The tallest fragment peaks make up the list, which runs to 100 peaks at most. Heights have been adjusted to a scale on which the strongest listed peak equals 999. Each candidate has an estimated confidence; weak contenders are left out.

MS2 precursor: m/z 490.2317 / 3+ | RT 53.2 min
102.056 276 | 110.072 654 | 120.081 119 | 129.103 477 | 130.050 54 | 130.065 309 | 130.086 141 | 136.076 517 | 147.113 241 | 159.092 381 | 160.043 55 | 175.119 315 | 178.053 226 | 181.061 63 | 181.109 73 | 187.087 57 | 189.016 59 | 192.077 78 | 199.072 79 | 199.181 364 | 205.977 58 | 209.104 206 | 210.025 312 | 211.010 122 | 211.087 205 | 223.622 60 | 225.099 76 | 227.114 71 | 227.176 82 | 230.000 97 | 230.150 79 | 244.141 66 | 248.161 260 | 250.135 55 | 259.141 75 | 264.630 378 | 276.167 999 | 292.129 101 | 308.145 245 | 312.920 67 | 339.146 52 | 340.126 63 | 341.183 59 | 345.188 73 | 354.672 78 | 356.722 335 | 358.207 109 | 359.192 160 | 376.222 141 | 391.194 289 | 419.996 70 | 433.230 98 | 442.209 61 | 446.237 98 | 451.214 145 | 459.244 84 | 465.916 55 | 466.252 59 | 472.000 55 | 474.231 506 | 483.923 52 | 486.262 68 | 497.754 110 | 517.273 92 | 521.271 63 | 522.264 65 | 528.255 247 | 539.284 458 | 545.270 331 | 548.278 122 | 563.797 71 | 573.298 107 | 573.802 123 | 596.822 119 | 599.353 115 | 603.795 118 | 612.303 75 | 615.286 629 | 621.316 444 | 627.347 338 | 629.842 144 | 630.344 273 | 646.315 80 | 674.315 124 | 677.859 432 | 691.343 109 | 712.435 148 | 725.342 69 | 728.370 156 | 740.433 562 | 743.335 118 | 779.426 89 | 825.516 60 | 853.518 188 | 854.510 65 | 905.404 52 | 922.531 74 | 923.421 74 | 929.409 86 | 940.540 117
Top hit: unidentified

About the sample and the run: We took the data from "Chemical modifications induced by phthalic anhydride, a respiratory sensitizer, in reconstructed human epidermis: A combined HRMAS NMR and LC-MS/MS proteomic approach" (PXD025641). Sample species: Homo sapiens. The sample: material: reconstructed human epidermis. Digestion: trypsin. The data come from Q Exactive HF.